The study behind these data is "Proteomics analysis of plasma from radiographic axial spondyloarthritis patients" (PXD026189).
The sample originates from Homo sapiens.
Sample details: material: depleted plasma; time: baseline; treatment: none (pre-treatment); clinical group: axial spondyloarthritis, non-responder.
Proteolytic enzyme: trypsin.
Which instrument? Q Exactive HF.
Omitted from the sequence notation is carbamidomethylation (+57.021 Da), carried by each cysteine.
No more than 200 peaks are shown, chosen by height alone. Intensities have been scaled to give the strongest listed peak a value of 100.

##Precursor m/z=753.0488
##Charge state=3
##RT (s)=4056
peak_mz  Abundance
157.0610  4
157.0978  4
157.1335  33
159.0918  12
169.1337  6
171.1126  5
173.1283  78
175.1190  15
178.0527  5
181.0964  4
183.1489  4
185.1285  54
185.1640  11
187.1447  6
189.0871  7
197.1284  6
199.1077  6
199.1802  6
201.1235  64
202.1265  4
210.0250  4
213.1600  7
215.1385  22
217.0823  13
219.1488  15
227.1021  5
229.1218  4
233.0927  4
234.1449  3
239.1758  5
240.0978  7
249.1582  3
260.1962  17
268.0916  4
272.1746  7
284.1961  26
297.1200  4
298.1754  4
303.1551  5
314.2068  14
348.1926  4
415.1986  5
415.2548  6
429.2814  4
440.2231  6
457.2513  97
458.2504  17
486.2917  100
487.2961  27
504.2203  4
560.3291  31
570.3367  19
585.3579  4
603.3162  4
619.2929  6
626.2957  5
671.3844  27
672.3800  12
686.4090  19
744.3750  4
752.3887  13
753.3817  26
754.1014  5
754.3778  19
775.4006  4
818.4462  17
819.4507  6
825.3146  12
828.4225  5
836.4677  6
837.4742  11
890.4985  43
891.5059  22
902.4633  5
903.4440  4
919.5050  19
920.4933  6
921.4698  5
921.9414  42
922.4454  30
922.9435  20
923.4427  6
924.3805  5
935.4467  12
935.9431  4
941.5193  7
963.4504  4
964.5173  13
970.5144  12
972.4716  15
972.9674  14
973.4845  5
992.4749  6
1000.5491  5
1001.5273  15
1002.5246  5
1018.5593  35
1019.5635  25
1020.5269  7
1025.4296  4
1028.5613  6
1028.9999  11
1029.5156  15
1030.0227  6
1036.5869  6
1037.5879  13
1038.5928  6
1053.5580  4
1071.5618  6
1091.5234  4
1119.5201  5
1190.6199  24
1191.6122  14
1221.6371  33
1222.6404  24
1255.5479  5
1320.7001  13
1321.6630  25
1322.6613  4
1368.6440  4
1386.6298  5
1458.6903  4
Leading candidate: TVLTPATN[Deamidated]HMGN[Deamidated]VTFTIPANR
Conf.: 90%
Modified residues: deamidation on N8 and deamidation on N12 | Elemental formula: C98H157N27O32S | Calculated mass: 2256.1209 Da | Bond coverage: 13 of 20 | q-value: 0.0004 | From protein: Complement C3 (C3, P01024) | Residues: 74-94 | Protein's organism: Homo sapiens | Precursor neutral mass: 2256.125 Da | Residues whose order the peaks leave open: T1-V2, P5-N8, G11-N12, P18-N20
Identified fragments: 171.1126 = internal-TP-CO, 173.1283 = a2, 175.1190 = y1, 181.0964 = internal-TP-H2O, 185.1640 = internal-VL-CO, 187.1447 = internal-LT-CO, 189.0871 = internal-TN[Deamidated]-CO, 197.1284 = internal-LT-H2O, 199.1077 = internal-TP, 201.1235 = b2, 202.1265 = b2 M+1, 213.1600 = internal-VL, 215.1385 = internal-LT, 217.0823 = internal-TN[Deamidated], 314.2068 = b3, 348.1926 = internal-VTF, 415.2548 = b4, 440.2231 = y4-NH3, 457.2513 = y4, 458.2504 = y4 M+1, 570.3367 = y5, 671.3844 = y6, 818.4462 = y7, 819.4507 = y7 M+1, 902.4633 = y8-NH3, 919.5050 = y8, 921.9414 = y17++, 922.4454 = y17++ M+1, 922.9435 = y17++ M+2, 923.4427 = y17++ M+3, 963.4504 = y18-H2O++, 972.4716 = y18++, 972.9674 = y18++ M+1, 1000.5491 = y9-H2O, 1001.5273 = y9-NH3, 1002.5246 = y9-NH3 M+1, 1018.5593 = y9, 1019.5635 = y9 M+1, 1028.9999 = y19++, 1190.6199 = y11, 1321.6630 = y12, 1322.6613 = y12 M+1, 1458.6903 = y13